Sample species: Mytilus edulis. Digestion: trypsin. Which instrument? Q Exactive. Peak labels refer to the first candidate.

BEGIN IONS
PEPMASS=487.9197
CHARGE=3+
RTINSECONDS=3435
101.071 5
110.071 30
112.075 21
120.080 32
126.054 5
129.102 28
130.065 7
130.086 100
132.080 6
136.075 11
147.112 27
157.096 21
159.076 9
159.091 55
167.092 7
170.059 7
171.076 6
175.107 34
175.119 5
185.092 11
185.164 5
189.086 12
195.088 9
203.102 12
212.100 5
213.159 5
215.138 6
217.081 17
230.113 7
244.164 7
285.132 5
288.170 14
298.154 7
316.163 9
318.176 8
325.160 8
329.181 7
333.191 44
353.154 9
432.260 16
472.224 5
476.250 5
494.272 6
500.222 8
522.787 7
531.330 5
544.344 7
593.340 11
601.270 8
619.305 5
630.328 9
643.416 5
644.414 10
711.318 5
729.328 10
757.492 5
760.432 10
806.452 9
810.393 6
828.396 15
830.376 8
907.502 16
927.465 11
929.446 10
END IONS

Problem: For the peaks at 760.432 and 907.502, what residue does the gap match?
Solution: For a gap of 147.070, the match is phenylalanine (F), with residue mass 147.068.

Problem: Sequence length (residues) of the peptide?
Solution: It contains 13 residues.

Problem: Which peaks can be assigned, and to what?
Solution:
- immonium Q, 101.07
- immonium H, 110.07
- immonium F, 120.08
- y1-H2O+, 129.10
- y1-NH3+, 130.09
- y1+, 147.11
- internal TG, 159.08
- immonium W, 159.09
- internal GH-CO, 167.09
- a2+, 175.11
- b2-H2O+, 185.09
- internal GH, 195.09
- b2+, 203.10
- internal TQ-H2O, 212.10
- internal TQ, 230.11
- internal HF, 285.13
- y2-NH3+, 316.16
- internal TQV, 329.18
- y2+, 333.19
- internal GTGH, 353.15
- y3+, 432.26
- internal FTQV, 476.25
- y8++, 522.79
- y4+, 531.33
- y11++, 630.33
- y6+, 760.43
- y7+, 907.50

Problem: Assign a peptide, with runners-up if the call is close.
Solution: TTGTGHFTQVVWK [secure]

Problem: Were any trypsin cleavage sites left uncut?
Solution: Missed cleavages: none.

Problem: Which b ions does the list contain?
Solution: b2.

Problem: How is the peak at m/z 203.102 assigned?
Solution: You are looking at b2+ at m/z 203.102, which corresponds to the first 2 residues (TT), charge 1+.

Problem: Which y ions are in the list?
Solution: y1, y2, y3, y4, y6, y7, y8 and y11.